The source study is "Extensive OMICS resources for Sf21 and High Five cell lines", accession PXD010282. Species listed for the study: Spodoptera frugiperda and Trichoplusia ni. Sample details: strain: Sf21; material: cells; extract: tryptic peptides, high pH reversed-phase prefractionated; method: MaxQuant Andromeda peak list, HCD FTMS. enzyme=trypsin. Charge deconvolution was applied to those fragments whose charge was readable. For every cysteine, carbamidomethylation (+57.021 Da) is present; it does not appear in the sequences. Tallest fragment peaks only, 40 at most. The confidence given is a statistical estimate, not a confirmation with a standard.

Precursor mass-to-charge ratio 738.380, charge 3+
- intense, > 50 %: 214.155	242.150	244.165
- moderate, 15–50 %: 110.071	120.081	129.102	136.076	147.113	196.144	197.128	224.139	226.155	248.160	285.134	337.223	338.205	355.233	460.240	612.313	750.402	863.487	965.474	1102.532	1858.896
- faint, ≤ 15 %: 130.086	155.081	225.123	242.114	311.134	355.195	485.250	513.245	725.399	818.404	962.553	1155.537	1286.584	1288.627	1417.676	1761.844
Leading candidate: QLLPGSSLESVHFNMISEPK, 0.99
Explained intensity: 76% | Bonds covered: 11 of 19 | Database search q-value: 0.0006 | Order not fixed by the main ion series: Q1-L2, G5-L8, S10-V11, N14-I16, S17-E18
Peak identities: imm. H at 110.071, imm. F at 120.081, y1-H2O at 129.102, y1-NH3 at 130.086, y1 at 147.113, PG internal at 155.081, a2 at 214.155, b2-H2O at 224.139, b2-NH3 at 225.123, y2-H2O at 226.155, PGS internal at 242.114, b2 at 242.150, y2 at 244.165, HF internal at 285.134, b3-H2O at 337.223, b3-NH3 at 338.205, y3-H2O at 355.195, b3 at 355.233, y4 at 460.240, y7 at 818.404, y8 at 965.474, y9 at 1102.532, y11 at 1288.627, y12 at 1417.676, y16 at 1761.844, y17 at 1858.896